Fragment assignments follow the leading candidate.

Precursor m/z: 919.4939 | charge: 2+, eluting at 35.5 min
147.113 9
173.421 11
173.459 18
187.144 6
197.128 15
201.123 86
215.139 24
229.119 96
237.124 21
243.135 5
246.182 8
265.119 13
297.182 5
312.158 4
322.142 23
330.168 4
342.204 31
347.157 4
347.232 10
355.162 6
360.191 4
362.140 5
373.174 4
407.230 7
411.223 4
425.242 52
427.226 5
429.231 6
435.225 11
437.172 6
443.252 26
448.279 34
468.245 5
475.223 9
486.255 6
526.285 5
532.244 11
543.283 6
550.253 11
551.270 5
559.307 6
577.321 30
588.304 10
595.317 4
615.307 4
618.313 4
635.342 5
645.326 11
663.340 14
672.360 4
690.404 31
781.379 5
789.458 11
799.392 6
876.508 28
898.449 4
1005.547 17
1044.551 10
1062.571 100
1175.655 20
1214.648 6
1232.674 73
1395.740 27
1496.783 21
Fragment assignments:
147.11,y1
187.14,int IT-CO
197.13,int IT-H2O
201.12,a2
215.14,int IT
229.12,b2
237.12,int TY-CO
243.14,int LE
246.18,y2
265.12,int TY
322.14,int TYG
342.20,b3
347.23,y3
373.17,int GESV
425.24,b4-H2O
435.23,int ITYG
443.25,b4
448.28,y4
559.31,y5-H2O
577.32,y5
588.30,b5-H2O
635.34,a6
645.33,b6-H2O
663.34,b6
690.40,y6
876.51,y8
1005.55,y9
1044.55,y10-H2O
1062.57,y10
1175.66,y11
1232.67,y12
1395.74,y13
1496.78,y14
Candidate sequences:
#1 DIITYGIGESVLETTVK | 99%
Modifications: none
Theoretical neutral mass: 1836.9721 Da
Mass error: +0.6 ppm
Intensity explained: 82%
Backbone bonds with an ion: 14 of 16
Protein: CinA-like protein (FN1929, Q8RHR9)
Position in protein: 176-192
Organism: Fusobacterium nucleatum
Neutral mass: 1836.973 Da
Order not fixed by the main ion series: D1-I2, S10-V11

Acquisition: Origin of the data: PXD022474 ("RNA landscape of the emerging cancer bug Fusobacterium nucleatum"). The sample under study is from Fusobacterium nucleatum subsp. nucleatum ATCC 23726. Sample conditions: strain: ATCC 23726. Digestion protease: trypsin. The spectra come from Orbitrap Fusion, and fragmentation was by HCD.